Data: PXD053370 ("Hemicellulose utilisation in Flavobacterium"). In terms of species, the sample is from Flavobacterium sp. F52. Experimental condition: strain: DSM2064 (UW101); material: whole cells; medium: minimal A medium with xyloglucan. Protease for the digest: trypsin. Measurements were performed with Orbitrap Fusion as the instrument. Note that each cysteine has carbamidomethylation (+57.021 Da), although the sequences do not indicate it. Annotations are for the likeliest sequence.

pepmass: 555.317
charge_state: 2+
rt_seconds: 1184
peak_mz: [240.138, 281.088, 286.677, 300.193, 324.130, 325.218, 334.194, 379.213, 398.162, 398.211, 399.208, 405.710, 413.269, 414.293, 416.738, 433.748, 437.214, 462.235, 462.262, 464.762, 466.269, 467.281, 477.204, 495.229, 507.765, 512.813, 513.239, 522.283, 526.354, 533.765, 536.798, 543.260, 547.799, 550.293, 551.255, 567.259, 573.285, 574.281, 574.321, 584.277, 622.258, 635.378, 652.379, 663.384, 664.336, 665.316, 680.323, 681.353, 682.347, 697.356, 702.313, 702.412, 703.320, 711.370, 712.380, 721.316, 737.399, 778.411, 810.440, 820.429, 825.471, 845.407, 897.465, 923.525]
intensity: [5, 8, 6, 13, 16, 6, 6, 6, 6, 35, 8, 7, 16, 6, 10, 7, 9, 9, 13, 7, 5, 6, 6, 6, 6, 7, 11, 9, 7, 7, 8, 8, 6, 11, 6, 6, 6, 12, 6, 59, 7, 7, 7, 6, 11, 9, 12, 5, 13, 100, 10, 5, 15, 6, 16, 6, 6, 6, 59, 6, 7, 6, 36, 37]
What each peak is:
| m/z | ion |
|---|---|
| 398.211 | y3 |
| 513.239 | y4 |
| 584.277 | y5 |
| 697.356 | y6 |
| 810.440 | y7 |
| 923.525 | y8 |
| 462.262 | y8++ |
| 300.193 | b3 |
| 413.269 | b4 |
| 526.354 | b5 |
| 495.229 | y4-H2O |
| 680.323 | y6-NH3 |
| 324.130 | internal ADH |
| 437.214 | internal LADH |
Peptide matches:
* SVILLADHNK (prob. 99%)
Chemical formula: C49H84N14O15
Neutral mass: 1108.619 Da
Order not shown by the fragments: S1-V2, H8-K10